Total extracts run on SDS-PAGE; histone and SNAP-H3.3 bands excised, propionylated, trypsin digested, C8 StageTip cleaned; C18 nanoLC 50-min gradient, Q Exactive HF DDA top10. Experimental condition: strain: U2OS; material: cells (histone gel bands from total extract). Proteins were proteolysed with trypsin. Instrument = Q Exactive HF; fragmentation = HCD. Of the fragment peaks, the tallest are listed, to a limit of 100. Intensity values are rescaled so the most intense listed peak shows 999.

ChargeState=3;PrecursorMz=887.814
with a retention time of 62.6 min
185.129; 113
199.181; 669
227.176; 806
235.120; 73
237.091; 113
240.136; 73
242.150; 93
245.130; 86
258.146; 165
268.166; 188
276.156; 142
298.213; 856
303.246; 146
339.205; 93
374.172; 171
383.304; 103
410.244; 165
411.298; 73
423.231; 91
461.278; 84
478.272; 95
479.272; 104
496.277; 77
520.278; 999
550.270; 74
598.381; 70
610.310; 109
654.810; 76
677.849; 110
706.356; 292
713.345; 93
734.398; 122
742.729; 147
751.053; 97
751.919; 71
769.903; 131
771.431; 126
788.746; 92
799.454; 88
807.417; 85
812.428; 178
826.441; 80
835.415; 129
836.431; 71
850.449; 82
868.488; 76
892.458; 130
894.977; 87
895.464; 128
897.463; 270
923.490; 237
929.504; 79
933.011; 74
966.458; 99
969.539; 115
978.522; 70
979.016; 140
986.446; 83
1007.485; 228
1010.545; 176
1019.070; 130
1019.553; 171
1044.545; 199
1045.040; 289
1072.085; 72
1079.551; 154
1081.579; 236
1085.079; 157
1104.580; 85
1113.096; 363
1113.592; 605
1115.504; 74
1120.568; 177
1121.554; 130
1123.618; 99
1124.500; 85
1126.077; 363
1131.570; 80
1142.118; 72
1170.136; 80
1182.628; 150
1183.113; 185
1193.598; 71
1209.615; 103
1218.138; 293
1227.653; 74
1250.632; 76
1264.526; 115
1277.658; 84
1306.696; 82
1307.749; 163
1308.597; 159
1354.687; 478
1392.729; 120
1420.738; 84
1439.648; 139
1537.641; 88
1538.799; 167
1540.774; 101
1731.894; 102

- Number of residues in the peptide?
  22 amino acid residues.

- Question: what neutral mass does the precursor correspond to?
  Taking the proton mass 1.00728 off the m/z and then multiplying by 3 gives 2660.420 Da.

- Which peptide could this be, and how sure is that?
  LLALYNQGHIK(prop)PHIDSVWPFEK (0.90)

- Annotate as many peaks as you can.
  185.129 is int LA, 199.181 is a2, 227.176 is b2, 235.120 is int PH, 245.130 is int PF, 258.146 is y2-H2O, 276.156 is y2, 298.213 is b3, 374.172 is int PFE, 383.304 is a4, 411.298 is b4, 423.231 is y3, 461.278 is int LALY, 520.278 is y4, 677.849 is y11++, 706.356 is y5, 769.903 is y12++, 771.431 is b13++, 788.746 is y19+++, 812.428 is y20+++, 826.441 is y13++, 892.458 is y7, 894.977 is y14++, 923.490 is y15++, 969.539 is b17-H2O++, 979.016 is y16-NH3++, 1007.485 is y8, 1010.545 is b9, 1044.545 is y17++, 1045.040 is y17++ isotope, 1120.568 is y9, 1123.618 is b10, 1126.077 is y18++, 1182.628 is y19++, 1209.615 is y20-NH3++, 1218.138 is y20++, 1307.749 is b11, 1354.687 is y11, 1538.799 is y12